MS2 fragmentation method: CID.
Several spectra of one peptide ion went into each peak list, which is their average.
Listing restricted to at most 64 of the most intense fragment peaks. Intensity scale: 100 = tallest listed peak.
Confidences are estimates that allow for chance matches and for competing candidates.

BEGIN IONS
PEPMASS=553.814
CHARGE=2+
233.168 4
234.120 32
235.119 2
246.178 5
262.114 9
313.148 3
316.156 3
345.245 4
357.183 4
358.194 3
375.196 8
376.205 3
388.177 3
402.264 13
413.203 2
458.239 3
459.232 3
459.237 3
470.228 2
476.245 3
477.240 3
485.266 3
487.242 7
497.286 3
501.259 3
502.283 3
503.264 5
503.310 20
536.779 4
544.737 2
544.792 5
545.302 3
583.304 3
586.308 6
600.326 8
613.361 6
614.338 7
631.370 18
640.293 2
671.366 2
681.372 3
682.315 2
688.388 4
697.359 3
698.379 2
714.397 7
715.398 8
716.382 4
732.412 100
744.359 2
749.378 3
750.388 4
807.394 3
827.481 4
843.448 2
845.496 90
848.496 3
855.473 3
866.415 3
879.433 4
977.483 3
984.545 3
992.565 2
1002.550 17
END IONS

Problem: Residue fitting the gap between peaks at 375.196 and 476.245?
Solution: The gap comes to 101.049. The residue that fits is threonine (T), residue mass 101.048.

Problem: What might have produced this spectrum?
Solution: NFITQTGVVK (almost certain, 99%)

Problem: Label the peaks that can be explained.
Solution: 234.12 a2, 235.12 a2 isotope, 246.18 y2, 262.11 b2, 345.25 y3, 357.18 b3-H2O, 358.19 y7-NH3++, 375.20 b3, 376.21 b3 isotope, 388.18 int TQTG, 402.26 y4, 476.25 b4, 503.31 y5, 613.36 y6-H2O, 614.34 y6-NH3, 631.37 y6, 714.40 y7-H2O, 732.41 y7, 744.36 b7-H2O, 827.48 y8-H2O, 845.50 y8, 992.57 y9

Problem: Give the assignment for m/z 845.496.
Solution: m/z 845.496, ion y8, the last 8 residues (ITQTGVVK), charge 1+.